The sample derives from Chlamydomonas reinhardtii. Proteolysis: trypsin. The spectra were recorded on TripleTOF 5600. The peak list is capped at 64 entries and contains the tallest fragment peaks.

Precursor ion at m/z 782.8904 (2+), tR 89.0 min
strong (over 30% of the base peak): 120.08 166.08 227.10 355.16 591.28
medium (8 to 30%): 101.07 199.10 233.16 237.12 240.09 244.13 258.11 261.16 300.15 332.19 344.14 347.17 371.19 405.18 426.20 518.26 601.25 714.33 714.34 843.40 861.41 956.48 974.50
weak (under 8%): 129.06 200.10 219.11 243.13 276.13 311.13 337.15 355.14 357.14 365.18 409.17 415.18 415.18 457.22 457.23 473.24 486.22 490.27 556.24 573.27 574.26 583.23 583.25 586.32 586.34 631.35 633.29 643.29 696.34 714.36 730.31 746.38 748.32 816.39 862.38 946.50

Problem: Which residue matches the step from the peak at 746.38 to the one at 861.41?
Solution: Observed difference: 115.03. Matching residue: aspartate (D). Residue mass: 115.03.

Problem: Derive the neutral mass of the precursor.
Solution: Result 1563.766 Da; calc: (m/z − 1.00728) × 2.

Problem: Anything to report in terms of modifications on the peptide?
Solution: No modifications to list.

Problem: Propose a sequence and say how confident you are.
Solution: IFAGELDDLPEQAF (confidence 99%)

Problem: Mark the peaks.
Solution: 233.16 a2 | 237.12 y2 | 261.16 b2 | 300.15 GEL internal | 332.19 b3 | 337.15 PEQ-H2O internal | 344.14 LDD internal | 355.16 PEQ internal | 365.18 y3 | 405.18 FAGE internal | 415.18 GELD internal | 426.20 PEQA internal | 457.23 LDDL internal | 490.27 a5 | 518.26 b5 | 573.27 y5-H2O | 574.26 y5-NH3 | 591.28 y5 | 631.35 b6 | 746.38 b7 | 843.40 b8-H2O | 861.41 b8 | 956.48 b9-H2O | 974.50 b9

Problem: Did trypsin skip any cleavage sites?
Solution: It has none.